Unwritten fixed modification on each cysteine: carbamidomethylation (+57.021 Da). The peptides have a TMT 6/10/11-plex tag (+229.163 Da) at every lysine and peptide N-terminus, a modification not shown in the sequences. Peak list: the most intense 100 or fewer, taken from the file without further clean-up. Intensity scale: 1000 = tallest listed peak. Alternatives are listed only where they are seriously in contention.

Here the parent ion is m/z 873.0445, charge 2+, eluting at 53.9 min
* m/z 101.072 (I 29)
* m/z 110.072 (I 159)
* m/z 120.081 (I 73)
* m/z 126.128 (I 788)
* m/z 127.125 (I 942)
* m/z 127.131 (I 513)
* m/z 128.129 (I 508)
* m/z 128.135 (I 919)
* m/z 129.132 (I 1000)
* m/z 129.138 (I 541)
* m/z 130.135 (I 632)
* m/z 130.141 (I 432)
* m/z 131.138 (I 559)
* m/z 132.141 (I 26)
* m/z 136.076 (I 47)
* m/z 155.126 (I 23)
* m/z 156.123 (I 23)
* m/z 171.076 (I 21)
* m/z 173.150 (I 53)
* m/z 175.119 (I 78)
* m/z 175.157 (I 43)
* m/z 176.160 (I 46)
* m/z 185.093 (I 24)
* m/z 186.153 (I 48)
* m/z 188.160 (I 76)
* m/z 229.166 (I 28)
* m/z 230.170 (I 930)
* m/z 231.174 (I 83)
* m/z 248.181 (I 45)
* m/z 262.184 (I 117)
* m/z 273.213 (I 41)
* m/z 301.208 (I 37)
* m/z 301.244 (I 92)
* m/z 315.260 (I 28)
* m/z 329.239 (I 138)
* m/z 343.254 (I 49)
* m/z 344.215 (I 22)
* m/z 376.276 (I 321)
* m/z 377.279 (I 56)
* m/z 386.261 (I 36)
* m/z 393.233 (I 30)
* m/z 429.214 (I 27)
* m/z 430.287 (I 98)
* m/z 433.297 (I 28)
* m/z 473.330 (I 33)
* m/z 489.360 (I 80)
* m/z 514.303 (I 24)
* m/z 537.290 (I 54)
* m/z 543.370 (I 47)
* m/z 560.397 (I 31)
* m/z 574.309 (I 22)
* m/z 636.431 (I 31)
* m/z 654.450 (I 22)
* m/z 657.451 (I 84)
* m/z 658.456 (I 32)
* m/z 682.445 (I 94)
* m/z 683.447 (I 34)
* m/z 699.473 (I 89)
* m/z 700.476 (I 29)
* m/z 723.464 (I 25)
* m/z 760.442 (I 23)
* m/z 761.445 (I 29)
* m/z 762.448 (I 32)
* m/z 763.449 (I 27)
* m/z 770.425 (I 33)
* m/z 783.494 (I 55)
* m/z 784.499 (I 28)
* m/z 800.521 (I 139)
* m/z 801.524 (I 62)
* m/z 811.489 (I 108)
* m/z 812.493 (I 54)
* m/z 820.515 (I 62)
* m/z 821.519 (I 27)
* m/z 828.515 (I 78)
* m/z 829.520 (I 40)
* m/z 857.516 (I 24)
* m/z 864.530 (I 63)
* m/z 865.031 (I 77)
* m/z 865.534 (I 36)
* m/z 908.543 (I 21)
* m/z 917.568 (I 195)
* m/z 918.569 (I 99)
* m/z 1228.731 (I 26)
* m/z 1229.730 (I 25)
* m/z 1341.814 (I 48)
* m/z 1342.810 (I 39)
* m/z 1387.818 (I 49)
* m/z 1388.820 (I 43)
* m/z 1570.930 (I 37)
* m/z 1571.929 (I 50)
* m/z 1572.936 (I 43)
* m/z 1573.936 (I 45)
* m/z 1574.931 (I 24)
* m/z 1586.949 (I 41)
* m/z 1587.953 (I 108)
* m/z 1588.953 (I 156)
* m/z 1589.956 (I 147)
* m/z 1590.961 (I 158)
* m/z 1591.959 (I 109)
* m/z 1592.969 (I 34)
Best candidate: VTLREPPSFIK
Estimated probability: 99%
Chemical formula: C76[13C]8H139N17[15N]2O20
Theoretical neutral mass: 1744.0653 Da
Mass error: +5.2 ppm
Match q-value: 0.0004
Source protein: Titin (Ttn, A2ASS6)
Location: 5368-5378
Order not fixed by the main ion series: none
Peak labels:
120.081,imm(F)
126.128,reporter
127.125,reporter
127.131,reporter
128.129,reporter
128.135,reporter
129.132,reporter
129.138,reporter
130.135,reporter
130.141,reporter
131.138,reporter
132.141,reporter+i
230.170,intact tag
231.174,intact tag+i
301.244,a1
329.239,b1
376.276,y1
377.279,y1+i
429.214,internal-PPSF
430.287,b2
489.360,y2
543.370,b3
636.431,y3
682.445,b4-NH3
683.447,b4-NH3+i
699.473,b4
700.476,b4+i
723.464,y4
800.521,a5
801.524,a5+i
811.489,b5-NH3
812.493,b5-NH3+i
820.515,y5
821.519,y5+i
828.515,b5
829.520,b5+i
864.530,precursor-NH3(2+)
865.031,precursor-NH3(2+)+i
865.534,precursor-NH3(2+)+2i
908.543,b6-NH3
917.568,y6
918.569,y6+i

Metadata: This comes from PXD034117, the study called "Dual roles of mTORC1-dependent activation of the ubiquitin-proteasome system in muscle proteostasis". Sample species: Mus musculus. Sample details: material: skeletal muscle. The proteins had been digested by trypsin. These spectra were measured on Q Exactive HF.